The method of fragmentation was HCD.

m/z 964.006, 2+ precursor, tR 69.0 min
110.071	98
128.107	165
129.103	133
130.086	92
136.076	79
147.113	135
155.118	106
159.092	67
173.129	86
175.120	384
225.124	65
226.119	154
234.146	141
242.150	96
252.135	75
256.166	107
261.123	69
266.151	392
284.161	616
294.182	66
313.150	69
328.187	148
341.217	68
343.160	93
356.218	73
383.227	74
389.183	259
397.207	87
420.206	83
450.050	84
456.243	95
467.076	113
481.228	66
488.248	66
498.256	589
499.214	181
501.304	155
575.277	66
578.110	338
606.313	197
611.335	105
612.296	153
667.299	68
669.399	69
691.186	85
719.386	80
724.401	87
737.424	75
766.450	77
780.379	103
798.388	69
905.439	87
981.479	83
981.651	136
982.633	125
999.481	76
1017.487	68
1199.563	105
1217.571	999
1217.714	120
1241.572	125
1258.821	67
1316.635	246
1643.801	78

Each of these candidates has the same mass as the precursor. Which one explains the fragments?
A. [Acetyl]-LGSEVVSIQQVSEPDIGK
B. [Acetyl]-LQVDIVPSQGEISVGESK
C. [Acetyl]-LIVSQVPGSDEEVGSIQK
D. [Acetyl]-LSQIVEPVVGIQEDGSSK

It's B: [Acetyl]-LQVDIVPSQGEISVGESK. Matched b and y ions stand at 1 for A, 9 for B, 2 for C and 2 for D.

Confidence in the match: 99%
Assigned peaks: 147.11: y1, 234.15: y2, 420.21: y4, 606.31: y6, 719.39: y7, 284.16: b2, 383.23: b3, 498.26: b4, 611.34: b5, 129.10: y1-H2O, 130.09: y1-NH3, 266.15: b2-H2O, 481.23: b4-NH3, 128.11: a1, 256.17: a2, 313.15: internal PSQ, 328.19: internal VDI, 343.16: internal QVD, 456.24: internal QVDI, 499.21: internal PSQGE, 612.30: internal PSQGEI